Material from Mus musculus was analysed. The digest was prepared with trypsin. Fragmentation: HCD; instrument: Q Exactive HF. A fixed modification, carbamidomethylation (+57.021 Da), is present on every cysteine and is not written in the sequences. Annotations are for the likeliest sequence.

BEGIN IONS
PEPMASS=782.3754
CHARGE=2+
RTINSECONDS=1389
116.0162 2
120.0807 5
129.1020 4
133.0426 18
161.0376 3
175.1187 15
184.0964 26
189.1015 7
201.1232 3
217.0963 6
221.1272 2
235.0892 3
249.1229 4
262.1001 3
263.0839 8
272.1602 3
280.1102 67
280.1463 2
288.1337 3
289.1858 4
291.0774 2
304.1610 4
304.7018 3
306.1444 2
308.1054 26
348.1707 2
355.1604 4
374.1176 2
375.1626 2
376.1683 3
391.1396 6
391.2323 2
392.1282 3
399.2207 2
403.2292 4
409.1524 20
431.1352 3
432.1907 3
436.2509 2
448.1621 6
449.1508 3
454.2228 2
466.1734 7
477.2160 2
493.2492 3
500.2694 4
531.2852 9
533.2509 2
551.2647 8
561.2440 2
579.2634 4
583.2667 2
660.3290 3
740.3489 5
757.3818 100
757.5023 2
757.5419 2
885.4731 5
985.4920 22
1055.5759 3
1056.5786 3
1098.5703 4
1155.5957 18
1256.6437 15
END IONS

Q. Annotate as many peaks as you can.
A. 175.1187 = y1 +R, 304.1610 = y2 +E, 403.2292 = y3 +V, 531.2852 = y4 +Q, 660.3290 = y5 +E, 757.3818 = y6 +P, 985.4920 = y7 +K(+100.02), 493.2492 = y7(2+), 1098.5703 = y8 +L, 1155.5957 = y9 +G, 1256.6437 = y10 +T, 308.1054 = b2 +CF, 409.1524 = b3 +T, 466.1734 = b4 +G, 579.2634 = b5 +L, 740.3489 = y6-17, 391.1396 = b3-18, 448.1621 = b4-18, 561.2440 = b5-18, 133.0426 = a1, 280.1102 = a2, 551.2647 = a5, 221.1272 = FT-28 internal, 249.1229 = FT internal, 272.1602 = TGL internal, 288.1337 = FTG-18 internal, 306.1444 = FTG internal, 355.1604 = PEQ internal, 399.2207 = GLK(+100.02) internal, 500.2694 = TGLK(+100.02) internal, 583.2667 = K(+100.02)PEQ internal, 120.0807 = immonium F

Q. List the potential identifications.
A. CFTGLK(+100.02)PEQVER
Confidence: 0.90